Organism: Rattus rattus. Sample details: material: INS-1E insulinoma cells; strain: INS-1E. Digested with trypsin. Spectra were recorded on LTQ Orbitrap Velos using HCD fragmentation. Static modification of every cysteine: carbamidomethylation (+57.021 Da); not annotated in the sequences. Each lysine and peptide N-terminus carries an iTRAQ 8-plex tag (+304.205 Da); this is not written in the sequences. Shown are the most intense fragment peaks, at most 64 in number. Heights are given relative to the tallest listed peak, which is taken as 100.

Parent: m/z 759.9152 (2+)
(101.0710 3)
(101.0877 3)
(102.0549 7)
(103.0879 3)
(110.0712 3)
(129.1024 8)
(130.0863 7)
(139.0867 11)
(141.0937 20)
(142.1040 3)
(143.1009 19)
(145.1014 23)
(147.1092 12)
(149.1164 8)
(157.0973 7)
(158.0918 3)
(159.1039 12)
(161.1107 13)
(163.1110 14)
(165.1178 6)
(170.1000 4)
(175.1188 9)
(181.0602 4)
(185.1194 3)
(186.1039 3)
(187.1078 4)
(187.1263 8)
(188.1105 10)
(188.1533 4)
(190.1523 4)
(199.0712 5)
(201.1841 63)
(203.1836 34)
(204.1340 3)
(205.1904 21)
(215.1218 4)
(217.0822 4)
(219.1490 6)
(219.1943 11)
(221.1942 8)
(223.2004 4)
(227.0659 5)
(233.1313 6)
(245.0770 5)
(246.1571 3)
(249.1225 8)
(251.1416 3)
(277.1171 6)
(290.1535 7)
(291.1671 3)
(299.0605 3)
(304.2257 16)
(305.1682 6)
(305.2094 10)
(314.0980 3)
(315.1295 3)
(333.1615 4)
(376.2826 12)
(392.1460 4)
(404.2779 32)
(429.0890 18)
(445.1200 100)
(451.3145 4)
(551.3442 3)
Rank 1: VFEDESGK (prob. 90%)
Elemental formula: C53[13C]14H107N15[15N]2O22 | Calculated monoisotopic mass: 1517.8187 Da | Precursor mass error: -1.9 ppm | Share of listed intensity explained: 10% | Measured neutral mass: 1517.816 Da
Peak identities:
mz,ion
102.0549,imm E
305.2094,cleaved tag
376.2826,a1
404.2779,b1
451.3145,y1
551.3442,b2